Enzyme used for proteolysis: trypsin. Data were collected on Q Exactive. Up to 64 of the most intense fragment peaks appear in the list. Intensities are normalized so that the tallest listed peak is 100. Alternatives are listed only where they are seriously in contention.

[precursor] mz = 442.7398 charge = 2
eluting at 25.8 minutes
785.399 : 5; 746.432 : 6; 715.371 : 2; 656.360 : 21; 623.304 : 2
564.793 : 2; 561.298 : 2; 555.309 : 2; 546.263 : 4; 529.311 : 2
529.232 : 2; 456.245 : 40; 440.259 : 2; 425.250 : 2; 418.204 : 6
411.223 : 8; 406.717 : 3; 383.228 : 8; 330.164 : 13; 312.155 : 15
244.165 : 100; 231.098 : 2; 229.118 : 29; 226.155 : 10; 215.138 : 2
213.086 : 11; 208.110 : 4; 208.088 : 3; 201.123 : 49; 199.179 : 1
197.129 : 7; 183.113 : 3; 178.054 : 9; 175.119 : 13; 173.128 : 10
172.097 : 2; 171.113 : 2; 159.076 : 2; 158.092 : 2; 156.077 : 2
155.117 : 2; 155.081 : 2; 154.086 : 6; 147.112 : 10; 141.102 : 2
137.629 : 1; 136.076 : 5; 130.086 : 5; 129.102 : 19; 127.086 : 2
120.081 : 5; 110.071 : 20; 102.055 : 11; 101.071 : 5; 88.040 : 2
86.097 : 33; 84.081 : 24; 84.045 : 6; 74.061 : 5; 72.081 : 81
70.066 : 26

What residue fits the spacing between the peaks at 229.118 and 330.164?
The residue mass of threonine (T) is 101.048, which matches the gap of 101.046.

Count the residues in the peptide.
8 residues long.

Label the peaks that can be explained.
147.112 (y1+); 244.165 (y2+); 456.245 (y4+); 555.309 (y5+); 656.360 (y6+); 785.399 (y7+); 229.118 (b2+); 330.164 (b3+); 129.102 (y1-H2O+); 130.086 (y1-NH3+); 226.155 (y2-H2O+); 312.155 (b3-H2O+); 411.223 (b4-H2O+); 623.304 (b6-H2O+); 201.123 (a2+); 197.129 (int(VP)); 213.086 (int(PD)); 231.098 (int(ET)); 70.066 (immonium P); 72.081 (immonium V); 74.061 (immonium T); 84.045 (immonium E-H2O); 84.081 (immonium K-NH3); 88.040 (immonium D); 102.055 (immonium E)

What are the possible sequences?
VETVPDPK (confidence 99%)

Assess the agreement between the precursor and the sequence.
theoretical_mz=442.7398; error=-0.1 ppm.